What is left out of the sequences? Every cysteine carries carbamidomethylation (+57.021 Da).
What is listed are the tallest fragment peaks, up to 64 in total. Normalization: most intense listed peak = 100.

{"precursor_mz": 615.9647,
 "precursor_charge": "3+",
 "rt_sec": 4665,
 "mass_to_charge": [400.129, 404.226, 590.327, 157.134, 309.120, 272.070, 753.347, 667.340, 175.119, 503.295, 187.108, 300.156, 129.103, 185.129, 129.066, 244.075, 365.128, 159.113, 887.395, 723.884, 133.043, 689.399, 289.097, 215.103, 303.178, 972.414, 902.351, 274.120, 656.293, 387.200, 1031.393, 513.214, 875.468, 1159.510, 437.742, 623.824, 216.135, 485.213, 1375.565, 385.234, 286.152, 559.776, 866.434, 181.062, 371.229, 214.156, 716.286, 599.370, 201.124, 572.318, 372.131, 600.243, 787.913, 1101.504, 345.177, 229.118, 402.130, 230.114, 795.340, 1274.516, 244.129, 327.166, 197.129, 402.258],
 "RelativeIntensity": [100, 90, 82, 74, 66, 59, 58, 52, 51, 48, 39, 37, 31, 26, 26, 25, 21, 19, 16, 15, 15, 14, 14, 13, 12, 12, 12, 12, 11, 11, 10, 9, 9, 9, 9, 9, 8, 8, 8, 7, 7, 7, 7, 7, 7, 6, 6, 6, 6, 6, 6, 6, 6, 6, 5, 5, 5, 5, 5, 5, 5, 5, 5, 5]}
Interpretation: (-17.03)-QCQISKEDEETLARR
Chance of being right: 99%
Alternative assignments: none in contention
Modifications: cyclisation to pyroglutamate on the N-terminus
Precursor error: +1.9 ppm
Taxon: Homo sapiens
Residues whose order the peaks leave open: Q1-C2, E7-D8, E9-L12, A13-R14
Annotation: 175.12 (y1) | 402.26 (y3) | 437.74 (y7 2+) | 559.78 (y9 2+) | 623.82 (y10 2+) | 667.34 (y11 2+) | 723.88 (y12 2+) | 787.91 (y13 2+) | 272.07 (b2) | 400.13 (b3) | 513.21 (b4) | 600.24 (b5) | 972.41 (b8) | 385.23 (y3-NH3) | 599.37 (y5-NH3) | 244.08 (a2) | 372.13 (a3) | 327.17 (internal SKE-H2O) | 345.18 (internal SKE) | 133.04 (Imm-C(cam))

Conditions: This sample is of Homo sapiens origin. Experimental condition: strain: HEK293T; material: cells; method: Q Exactive, data-dependent MS/MS. The protease here was trypsin. Dissociation method: HCD.